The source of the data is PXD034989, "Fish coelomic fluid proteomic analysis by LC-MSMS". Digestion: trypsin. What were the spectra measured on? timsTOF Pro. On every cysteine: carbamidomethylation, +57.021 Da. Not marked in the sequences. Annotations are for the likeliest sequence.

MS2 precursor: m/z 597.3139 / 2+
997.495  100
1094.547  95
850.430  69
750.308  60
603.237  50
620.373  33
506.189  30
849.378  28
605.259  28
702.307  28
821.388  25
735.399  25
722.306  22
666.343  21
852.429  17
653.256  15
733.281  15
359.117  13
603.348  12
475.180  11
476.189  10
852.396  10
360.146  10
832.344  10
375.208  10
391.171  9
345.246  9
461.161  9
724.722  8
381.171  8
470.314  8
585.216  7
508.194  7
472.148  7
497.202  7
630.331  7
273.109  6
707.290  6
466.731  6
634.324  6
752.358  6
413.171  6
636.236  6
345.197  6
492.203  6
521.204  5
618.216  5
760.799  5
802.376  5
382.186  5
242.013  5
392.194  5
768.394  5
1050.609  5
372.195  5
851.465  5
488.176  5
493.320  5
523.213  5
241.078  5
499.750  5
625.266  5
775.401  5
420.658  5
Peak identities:
* 345.246 = y3
* 359.117 = internal DDQ
* 475.180 = internal PFDD
* 506.189 = internal FDDQ
* 603.237 = internal PFDDQ
* 603.348 = y5-17
* 620.373 = y5
* 702.307 = b6
* 735.399 = y6
* 750.308 = internal PFDDQF
* 832.344 = b7-17
* 849.378 = b7
* 850.430 = y7
* 997.495 = y8
* 1094.547 = y9
Proposed peptide: VPFDDQFVVK 0.99
Precursor mass error: +0.4 ppm
Stretches of unproven order: V8-K10